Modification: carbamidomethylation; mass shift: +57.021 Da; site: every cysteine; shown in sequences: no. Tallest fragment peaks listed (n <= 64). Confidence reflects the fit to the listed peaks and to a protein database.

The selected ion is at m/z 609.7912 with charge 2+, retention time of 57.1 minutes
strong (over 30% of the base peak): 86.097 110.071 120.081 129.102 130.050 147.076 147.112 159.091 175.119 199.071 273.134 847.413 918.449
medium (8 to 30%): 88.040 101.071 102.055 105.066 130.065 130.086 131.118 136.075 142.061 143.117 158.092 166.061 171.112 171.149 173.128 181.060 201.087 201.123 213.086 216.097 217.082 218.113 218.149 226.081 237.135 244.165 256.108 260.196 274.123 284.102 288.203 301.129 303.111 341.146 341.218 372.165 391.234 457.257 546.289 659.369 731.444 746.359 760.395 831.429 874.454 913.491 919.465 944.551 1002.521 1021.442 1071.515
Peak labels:
mz,ion
86.097,L/I immonium
88.040,D immonium
101.071,Q immonium
129.102,y1-H2O
130.086,y1-NH3
147.112,y1
159.091,W immonium
201.123,y2-NH3
216.097,internal ASG
218.149,y2
273.134,a2
284.102,b2-NH3
301.129,b2
372.165,b3
847.413,y8
918.449,y9
Proposed peptides:
- NWASGQDLQ[Deamidated]AK [low]
- NWASGQ[Deamidated]DLQAK [low]
Taxon: Mus musculus

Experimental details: Sample from Mus musculus. The sample: genotype: wild type. The digesting enzyme was trypsin. Run on Q Exactive Plus, fragmented with HCD.